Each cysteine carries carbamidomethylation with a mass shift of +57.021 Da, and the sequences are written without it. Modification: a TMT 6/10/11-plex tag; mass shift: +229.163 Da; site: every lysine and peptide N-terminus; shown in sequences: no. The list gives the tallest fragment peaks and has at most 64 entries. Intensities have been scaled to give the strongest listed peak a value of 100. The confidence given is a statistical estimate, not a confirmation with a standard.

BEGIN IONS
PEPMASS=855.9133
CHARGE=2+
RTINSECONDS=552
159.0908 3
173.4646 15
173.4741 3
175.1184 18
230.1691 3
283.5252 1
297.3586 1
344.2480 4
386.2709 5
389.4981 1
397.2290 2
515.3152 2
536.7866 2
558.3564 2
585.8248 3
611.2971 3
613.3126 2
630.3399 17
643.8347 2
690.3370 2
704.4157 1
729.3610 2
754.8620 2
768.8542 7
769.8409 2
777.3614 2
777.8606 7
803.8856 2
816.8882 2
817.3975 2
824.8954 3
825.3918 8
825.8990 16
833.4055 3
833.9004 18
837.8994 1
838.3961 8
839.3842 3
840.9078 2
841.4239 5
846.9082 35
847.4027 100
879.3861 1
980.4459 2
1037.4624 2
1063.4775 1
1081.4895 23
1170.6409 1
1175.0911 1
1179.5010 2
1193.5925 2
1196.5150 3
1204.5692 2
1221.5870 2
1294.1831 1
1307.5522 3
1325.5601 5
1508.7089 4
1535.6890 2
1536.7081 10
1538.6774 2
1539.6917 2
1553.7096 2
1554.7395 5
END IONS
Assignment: REDTTSGGTSWER
How sure: 99%
Molecular formula: C67[13C]4H112N21[15N]O27; Monoisotopic mass: 1709.8172 Da; Error: -3.0 ppm; Matched intensity: 64%; Cleavages seen: 7 of 12; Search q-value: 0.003; Protein match: Clathrin light chain (CTHT_0067810, G0SGW5); Position in protein: 187-199; Measured neutral mass: 1709.812 Da
Ion assignments:
159.0908 immonium W
175.1184 y1
230.1691 intact tag
386.2709 b1
515.3152 b2
611.2971 b10^2
613.3126 b3-NH3
630.3399 b3
768.8542 b12^2
846.9082 parent-H2O^2
847.4027 parent-NH3^2
879.3861 y8
980.4459 y9
1063.4775 y10-H2O
1081.4895 y10
1193.5925 a10
1196.5150 y11
1204.5692 b10-NH3
1221.5870 b10
1307.5522 y12-H2O
1325.5601 y12
1508.7089 a12
1536.7081 b12

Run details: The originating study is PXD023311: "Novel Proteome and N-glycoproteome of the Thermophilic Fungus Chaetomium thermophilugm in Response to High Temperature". In terms of species, the sample is from Thermochaetoides thermophila. The sample: strain: CGMCC 3.17990; material: mycelium; medium: CCM medium; time: 3 days growth; temperature: 30, 50 and 55 °C mixed in one TMT set; fraction: 3. Protease used: trypsin. MS2 spectra: HCD, acquired on Q Exactive Plus.